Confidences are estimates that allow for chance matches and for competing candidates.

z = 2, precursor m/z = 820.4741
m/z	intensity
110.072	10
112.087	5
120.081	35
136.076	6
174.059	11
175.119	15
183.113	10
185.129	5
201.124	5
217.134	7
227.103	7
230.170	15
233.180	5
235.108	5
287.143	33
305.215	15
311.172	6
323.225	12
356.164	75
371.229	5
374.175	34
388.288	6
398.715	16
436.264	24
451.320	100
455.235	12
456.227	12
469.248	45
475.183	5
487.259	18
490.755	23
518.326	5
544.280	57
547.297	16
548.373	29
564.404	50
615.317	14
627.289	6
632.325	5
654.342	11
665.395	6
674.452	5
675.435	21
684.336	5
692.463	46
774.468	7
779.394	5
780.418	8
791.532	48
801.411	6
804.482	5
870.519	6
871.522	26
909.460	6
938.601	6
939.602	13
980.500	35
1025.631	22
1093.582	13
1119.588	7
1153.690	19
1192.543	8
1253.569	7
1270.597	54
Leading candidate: [Acetyl]-MLSLGASFVQIK[TMTpro]
Conf.: 0.99
Chemical formula: C69[13C]7H127N15[15N]2O20S
Monoisotopic mass: 1638.9340 Da
Mass error: -0.2 ppm
Matched intensity: 59%
Bond coverage: 11 of 11
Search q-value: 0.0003
Protein: Mitogen-activated protein kinase kinase kinase 20 (MAP3K20, A0A9F3W094)
Protein positions: 1-12
Measured neutral mass: 1638.934 Da
Fragment ions:
mz,ion
120.081,immonium F
174.059,b1
183.113,internal LS-H2O
201.124,internal LS
235.108,internal SF
287.143,b2
305.215,whole tag
356.164,b3-H2O
371.229,internal LSLG
374.175,b3
451.320,y1
469.248,b4-H2O
487.259,b4
544.280,b5
564.404,y2
615.317,b6
674.452,y3-H2O
675.435,y3-NH3
684.336,b7-H2O
692.463,y3
791.532,y4
938.601,y5
1025.631,y6
1153.690,y8

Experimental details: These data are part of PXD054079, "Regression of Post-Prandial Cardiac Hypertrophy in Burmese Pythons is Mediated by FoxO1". Organism: Python bivittatus. Sample details: material: heart ventricle tissue; mixed: pooled feeding timepoints (TMT multiplex). Digestion of the proteins employed trypsin. These spectra were measured on Q Exactive HF-X. Multiply charged fragments may be listed at their singly charged m/z, since the data were charge-deconvoluted.